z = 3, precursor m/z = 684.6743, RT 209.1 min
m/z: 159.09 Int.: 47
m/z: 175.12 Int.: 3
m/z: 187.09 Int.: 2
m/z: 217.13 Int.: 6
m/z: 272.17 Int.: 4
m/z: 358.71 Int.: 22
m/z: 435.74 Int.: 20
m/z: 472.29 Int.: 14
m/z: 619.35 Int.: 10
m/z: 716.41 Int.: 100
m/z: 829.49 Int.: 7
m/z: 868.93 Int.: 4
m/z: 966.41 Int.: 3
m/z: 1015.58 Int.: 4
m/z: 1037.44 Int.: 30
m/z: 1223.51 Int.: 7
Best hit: NWHVDEQGAWLPFSIPR [very high, 99%]
Modifications: none | Chemical formula: C96H134N26O25 | Monoisotopic mass: 2051.0013 Da | Precursor mass error: -0.1 ppm | Explained intensity: 89% | Bond coverage: 8 of 16 | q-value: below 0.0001 | Taxon: Pseudomonas putida | Order not shown by the fragments: N1-G8, S14-I15
Matched peaks:
175.12,y1 +R
272.17,y2 +P
472.29,y4 +SI
619.35,y5 +F
716.41,y6 +P
358.71,y6^2
829.49,y7 +L
1015.58,y8 +W
966.41,b8
1037.44,b9 +A
1223.51,b10 +W
159.09,imm. W

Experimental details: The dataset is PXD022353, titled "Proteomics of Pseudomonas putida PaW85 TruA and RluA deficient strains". Taxon: Pseudomonas putida KT2440. Enzyme used for proteolysis: trypsin. Spectra were acquired on LTQ Orbitrap XL.